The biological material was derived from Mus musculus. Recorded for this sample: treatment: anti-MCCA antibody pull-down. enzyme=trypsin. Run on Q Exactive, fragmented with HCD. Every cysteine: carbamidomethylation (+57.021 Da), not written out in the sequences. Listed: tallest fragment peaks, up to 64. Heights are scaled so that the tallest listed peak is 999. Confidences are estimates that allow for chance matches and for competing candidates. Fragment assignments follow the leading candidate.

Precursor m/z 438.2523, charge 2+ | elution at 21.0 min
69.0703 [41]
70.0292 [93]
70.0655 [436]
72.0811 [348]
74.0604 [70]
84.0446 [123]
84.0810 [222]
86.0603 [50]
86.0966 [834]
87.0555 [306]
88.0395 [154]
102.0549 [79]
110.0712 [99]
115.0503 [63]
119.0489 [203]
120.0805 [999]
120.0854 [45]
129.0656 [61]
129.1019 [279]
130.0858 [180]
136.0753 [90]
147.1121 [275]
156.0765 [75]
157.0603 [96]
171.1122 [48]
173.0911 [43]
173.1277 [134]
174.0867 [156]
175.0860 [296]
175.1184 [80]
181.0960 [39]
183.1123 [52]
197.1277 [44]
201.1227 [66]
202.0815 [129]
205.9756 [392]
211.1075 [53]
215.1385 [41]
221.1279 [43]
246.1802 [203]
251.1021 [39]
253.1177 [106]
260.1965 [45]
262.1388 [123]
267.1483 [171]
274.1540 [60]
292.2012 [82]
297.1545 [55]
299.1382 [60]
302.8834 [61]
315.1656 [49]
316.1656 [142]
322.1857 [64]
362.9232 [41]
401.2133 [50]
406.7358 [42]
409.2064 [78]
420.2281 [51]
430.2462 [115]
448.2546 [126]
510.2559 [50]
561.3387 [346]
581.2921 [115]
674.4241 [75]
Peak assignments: 147.11: y1 +K | 246.18: y2 +V | 448.25: y3 +W(ox) | 561.34: y4 +L | 674.42: y5 +L | 202.08: b2 +NS | 315.17: b3 +L | 129.10: y1-18 | 130.09: y1-17 | 430.25: y3-18 | 297.15: b3-18 | 87.06: a1 | 174.09: a2 | 72.08: V immonium | 84.08: K-17 immonium | 86.10: L/I immonium
What it could be: {"NSLLW(ox)VK": "45%", "NSILW(ox)VK": "45%"}
Precursor neutral mass: 874.490 Da